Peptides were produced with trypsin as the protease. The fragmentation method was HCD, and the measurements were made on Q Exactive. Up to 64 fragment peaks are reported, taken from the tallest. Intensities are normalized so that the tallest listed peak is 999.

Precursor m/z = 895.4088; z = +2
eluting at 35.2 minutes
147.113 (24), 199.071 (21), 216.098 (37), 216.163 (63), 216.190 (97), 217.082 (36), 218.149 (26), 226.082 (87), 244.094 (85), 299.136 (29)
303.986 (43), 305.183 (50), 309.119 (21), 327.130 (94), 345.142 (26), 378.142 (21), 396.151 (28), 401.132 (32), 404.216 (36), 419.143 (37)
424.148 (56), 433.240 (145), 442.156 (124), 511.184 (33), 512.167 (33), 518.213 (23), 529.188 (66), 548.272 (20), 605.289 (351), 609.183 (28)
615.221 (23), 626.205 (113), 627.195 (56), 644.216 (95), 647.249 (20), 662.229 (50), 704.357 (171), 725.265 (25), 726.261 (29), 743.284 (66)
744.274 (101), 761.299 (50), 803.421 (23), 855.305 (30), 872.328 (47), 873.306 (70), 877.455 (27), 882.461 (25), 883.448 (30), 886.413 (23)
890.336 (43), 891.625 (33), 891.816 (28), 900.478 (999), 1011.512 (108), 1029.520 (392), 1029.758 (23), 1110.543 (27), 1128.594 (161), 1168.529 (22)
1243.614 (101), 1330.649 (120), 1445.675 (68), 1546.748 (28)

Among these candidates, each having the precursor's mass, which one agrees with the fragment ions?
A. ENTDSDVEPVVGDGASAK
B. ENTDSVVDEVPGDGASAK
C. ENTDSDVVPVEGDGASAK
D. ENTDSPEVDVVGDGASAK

A, namely ENTDSDVEPVVGDGASAK.

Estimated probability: 0.99
Identified fragments:
  147.113 y1
  199.071 internal-TD-H2O
  216.098 a2
  217.082 internal-TD
  218.149 y2
  226.082 b2-H2O
  244.094 b2
  305.183 y3
  327.130 b3-H2O
  345.142 b3
  419.143 internal-TDSD
  433.240 y5
  442.156 b4-H2O
  529.188 b5-H2O
  548.272 y6
  605.289 y7
  644.216 b6-H2O
  662.229 b6
  704.357 y8
  743.284 b7-H2O
  744.274 b7-NH3
  761.299 b7
  803.421 y9
  872.328 b8-H2O
  873.306 b8-NH3
  882.461 y10-H2O
  883.448 y10-NH3
  886.413 parent-H2O^2+
  890.336 b8
  900.478 y10
  1011.512 y11-H2O
  1029.520 y11
  1128.594 y12
  1243.614 y13
  1330.649 y14
  1445.675 y15
  1546.748 y16